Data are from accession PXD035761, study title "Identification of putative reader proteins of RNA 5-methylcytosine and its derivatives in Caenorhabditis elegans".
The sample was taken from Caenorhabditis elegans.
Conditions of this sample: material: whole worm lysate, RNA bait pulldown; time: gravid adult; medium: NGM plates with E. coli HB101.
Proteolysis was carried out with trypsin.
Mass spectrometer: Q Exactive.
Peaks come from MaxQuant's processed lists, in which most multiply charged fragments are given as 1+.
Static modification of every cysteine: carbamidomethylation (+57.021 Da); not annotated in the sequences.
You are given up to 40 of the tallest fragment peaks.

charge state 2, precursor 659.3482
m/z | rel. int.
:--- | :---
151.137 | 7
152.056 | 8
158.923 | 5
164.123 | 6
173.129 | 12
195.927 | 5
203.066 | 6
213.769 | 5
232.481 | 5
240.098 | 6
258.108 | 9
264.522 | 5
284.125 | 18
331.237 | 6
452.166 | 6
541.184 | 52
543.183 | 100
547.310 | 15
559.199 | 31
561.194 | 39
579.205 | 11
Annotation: 331.237 (y3 +ALK), 547.310 (y5 +SE), 203.066 (b2 +DS), 284.125 (b3-H2O)
Peptide: DSVEQVISEALK
Confidence: 90%
Modified residues: none; Molecular formula: C56H96N14O22; Calculated mass: 1316.6824 Da; Precursor error: -0.4 ppm; Backbone bonds with an ion: 3 of 11; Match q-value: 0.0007; From protein: Transmembrane protein (CELE_W05F2.3, Q9TYT8); Position in protein: 34-45; Neutral mass: 1316.682 Da; Order not shown by the fragments: D1-S2, V3-I7, S8-E9, A10-K12